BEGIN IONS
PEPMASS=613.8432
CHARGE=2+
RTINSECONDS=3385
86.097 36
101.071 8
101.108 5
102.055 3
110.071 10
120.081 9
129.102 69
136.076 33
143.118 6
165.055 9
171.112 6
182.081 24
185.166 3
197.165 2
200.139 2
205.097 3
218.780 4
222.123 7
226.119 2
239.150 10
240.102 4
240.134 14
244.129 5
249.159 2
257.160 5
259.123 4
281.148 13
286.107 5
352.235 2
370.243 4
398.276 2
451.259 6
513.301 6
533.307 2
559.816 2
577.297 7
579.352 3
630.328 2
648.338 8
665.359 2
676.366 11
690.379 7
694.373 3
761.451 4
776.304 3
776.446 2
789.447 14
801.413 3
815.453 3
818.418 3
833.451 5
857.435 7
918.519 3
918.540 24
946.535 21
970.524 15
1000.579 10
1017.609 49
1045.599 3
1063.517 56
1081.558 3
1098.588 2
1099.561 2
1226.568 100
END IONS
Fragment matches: 182.081 [y1], 281.148 [y2], 451.259 [y4], 579.352 [y5], 694.373 [y6], 857.435 [y7], 970.524 [y8], 1098.588 [y9], 257.160 [b2], 370.243 [b3], 533.307 [b4], 648.338 [b5], 776.446 [b6], 833.451 [b7], 946.535 [b8], 1045.599 [b9], 676.366 [y6-H2O], 1081.558 [y9-NH3], 239.150 [b2-H2O], 240.134 [b2-NH3], 352.235 [b3-H2O], 630.328 [b5-H2O], 815.453 [b7-H2O], 101.108 [a1], 918.540 [a8], 1017.609 [a9], 398.276 [internal-KGLV], 86.097 [immonium L/I], 101.071 [immonium Q], 136.076 [immonium Y]
Peptide: KQLYDKGLVY
Conf.: very strong
Alternative assignments: nothing close
Elemental formula: C58H91N13O16
Theoretical neutral mass: 1225.6707 Da
Backbone bonds with an ion: 9 of 9
Source protein: Isoleucine--tRNA ligase, cytoplasmic (IARS1, P41252)
Observed mass: 1225.672 Da
Residues whose order the peaks leave open: none

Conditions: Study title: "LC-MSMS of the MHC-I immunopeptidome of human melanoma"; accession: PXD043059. The sample comes from Homo sapiens. Sample details: extract: MHC class I immunoprecipitated peptides. These are peptides measured without any protease digest. Acquisition instrument: orbitrap.